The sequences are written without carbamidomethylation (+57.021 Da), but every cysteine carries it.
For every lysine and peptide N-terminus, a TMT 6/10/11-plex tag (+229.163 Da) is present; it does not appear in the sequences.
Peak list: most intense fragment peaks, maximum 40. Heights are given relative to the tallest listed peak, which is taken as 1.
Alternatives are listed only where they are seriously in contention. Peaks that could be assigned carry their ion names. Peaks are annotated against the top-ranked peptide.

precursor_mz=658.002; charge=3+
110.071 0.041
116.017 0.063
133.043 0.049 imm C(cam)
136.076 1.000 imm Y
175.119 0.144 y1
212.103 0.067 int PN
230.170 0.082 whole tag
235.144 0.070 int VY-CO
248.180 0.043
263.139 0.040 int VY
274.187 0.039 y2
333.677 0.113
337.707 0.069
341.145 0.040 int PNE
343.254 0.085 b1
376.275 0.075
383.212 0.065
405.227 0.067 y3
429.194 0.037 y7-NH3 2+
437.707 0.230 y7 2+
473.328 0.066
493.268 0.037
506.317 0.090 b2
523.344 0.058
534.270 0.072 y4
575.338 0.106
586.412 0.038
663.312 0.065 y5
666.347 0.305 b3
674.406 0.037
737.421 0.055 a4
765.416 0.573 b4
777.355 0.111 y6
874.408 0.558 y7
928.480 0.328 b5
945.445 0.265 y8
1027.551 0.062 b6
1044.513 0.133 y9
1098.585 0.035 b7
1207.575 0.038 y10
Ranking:
1. IYCVYVAPNEEMVR: confident
Formula: C85[13C]4H139N20[15N]O25S2 | Bonds covered: 13 of 13 | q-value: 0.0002 | From protein: DUF4242 domain-containing protein (DQK91_01480, A0A6P1ZKZ9) | Organism: Oceanidesulfovibrio marinus | Measured neutral mass: 1970.984 Da

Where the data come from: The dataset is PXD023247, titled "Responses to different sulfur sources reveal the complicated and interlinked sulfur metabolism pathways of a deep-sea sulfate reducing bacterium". Taxon: Oceanidesulfovibrio marinus. Sample conditions: run type: fraction series; strain: CS1; material: cells. The proteins were cleaved with trypsin. Setup: Q Exactive Plus, HCD.